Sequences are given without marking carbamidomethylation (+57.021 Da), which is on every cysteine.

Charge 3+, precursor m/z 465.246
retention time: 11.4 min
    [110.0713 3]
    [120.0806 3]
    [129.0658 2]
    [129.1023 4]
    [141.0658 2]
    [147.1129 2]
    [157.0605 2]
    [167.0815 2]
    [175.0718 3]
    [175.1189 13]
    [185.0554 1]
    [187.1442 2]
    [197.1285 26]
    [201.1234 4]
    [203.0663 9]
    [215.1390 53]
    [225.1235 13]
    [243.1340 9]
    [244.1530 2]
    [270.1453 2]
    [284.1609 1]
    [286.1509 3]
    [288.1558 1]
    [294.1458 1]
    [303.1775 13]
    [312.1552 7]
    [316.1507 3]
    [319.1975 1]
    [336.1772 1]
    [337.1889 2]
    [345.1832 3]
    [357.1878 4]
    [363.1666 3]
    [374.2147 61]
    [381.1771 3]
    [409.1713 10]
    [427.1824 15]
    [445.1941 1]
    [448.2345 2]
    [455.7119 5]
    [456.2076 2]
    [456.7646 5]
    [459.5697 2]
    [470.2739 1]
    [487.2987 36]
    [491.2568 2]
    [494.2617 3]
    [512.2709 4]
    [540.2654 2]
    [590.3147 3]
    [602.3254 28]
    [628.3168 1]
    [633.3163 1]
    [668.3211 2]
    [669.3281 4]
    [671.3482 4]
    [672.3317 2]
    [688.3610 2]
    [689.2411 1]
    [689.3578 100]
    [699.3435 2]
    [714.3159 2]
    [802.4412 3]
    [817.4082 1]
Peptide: KEFFLTHASSAR - 90%
Chemical formula: C63H96N18O18; Matched intensity: 5%; Bonds covered: 4 of 11; Precursor neutral mass: 1392.716 Da; Residues whose order the peaks leave open: E2-T6, A8-A11
Annotation:
m/z 175.1189: y1 +R
m/z 491.2568: y5
m/z 628.3168: y6 +H
m/z 633.3163: y11^2
m/z 459.5697: precursor-NH3^3
m/z 110.0713: imm(H)
m/z 120.0806: imm(F)
Likely interfering peptide: ELSDIAQR, charge 2, m/z 466.25; its peaks: b2 243.1340, y2 303.1775, y3 374.2147, b4 445.1941, y4 487.2987, y5 602.3254, y6 689.3578, y7 802.4412

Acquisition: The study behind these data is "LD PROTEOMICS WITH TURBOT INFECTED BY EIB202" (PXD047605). Sample organism: Scophthalmus maximus. Sample details: material: liver lipid droplets; time: 48 hours post-injection; treatment: PBS injection (control). Proteolysis: trypsin. The spectra come from Q Exactive HF, and fragmentation was by HCD.